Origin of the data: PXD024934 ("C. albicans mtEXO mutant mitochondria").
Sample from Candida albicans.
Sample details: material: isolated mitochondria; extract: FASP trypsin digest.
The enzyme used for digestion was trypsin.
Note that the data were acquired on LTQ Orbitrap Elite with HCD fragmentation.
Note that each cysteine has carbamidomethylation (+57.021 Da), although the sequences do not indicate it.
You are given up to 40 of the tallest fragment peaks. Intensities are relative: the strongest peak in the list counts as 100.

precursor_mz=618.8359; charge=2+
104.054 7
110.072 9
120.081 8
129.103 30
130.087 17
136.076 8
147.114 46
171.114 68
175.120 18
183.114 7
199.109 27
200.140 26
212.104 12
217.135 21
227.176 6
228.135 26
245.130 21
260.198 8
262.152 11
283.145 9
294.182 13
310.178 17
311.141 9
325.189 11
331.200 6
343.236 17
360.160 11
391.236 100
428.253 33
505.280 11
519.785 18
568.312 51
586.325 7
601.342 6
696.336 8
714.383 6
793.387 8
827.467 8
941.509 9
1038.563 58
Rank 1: TPPNLQNEPVK (99%)
Modifications: none; Mass error: +5.0 ppm; Matched intensity: 58%; From protein: Multifunctional fusion protein (PUT2, Q5AK46); Residues: 52-62; Order taken from the database: N7-E8, P9-V10
Fragment annotation:
y1-18 129.10
y1-17 130.09
y1 147.11
a2 171.11
b2 199.11
int NL-28 200.14
int PN 212.10
int NL 228.14
int PNL 325.19
y3 343.24
b5-18 505.28
y9^2 519.79
y10^2 568.31
y5 586.33
int PNLQNE 696.34
y6 714.38
y7 827.47
y8 941.51
y9 1038.56